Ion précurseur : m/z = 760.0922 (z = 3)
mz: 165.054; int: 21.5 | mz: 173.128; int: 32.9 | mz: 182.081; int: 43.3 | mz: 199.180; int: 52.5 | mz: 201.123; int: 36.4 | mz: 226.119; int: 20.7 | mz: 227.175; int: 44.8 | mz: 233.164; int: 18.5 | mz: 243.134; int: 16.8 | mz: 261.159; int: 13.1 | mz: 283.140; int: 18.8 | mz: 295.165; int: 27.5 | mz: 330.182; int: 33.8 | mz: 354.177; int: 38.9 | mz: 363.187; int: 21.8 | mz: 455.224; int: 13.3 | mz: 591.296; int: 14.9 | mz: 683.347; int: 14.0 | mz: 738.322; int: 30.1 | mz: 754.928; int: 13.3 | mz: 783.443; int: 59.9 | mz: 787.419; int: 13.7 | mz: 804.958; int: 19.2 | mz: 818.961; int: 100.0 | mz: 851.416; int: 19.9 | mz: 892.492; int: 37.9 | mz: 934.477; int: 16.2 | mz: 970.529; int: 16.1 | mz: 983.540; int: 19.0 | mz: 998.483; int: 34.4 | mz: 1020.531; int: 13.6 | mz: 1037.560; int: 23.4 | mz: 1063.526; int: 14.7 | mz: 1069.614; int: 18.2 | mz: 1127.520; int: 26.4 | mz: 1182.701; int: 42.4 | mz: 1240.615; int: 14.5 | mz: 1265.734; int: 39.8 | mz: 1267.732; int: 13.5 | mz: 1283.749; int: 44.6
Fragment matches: 182.081 is y1 +Y; 295.165 is y2 +L; 227.175 is b2 +IL; 1069.614 is b10; 1182.701 is b11 +I; 1283.749 is b12 +T; 754.928 is b14²⁺ +PQ; 783.443 is b15²⁺ +G; 818.961 is b16²⁺ +A; 892.492 is b17²⁺ +F; 1265.734 is b12-H2O; 983.540 is b19-H2O²⁺; 199.180 is a2; 173.128 is int. LS-CO; 201.123 is int. LS; 226.119 is int. PQ; 233.164 is int. FL-CO; 261.159 is int. FL; 283.140 is int. PQG; 354.177 is int. PQGA
Peptide matches:
* ILDAIHLGHVITPQGAFLSLY, confident
Calculated mass: 2277.2521 Da; Mass error: +1.2 ppm; Bond coverage: 10 of 20; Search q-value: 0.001; Source protein: Uncharacterized protein (A0A7M7G0T6); Protein's organism: Nasonia vitripennis; Measured neutral mass: 2277.255 Da; Residues whose order the peaks leave open: D3-V10, P13-Q14, L18-S19

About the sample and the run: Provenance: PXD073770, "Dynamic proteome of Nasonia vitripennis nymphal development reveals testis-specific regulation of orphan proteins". The sample is from Nasonia vitripennis. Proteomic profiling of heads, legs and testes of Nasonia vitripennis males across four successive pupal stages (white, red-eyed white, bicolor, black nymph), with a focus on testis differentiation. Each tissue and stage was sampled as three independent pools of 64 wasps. Proteins were digested with trypsin. MS used: Q Exactive HF.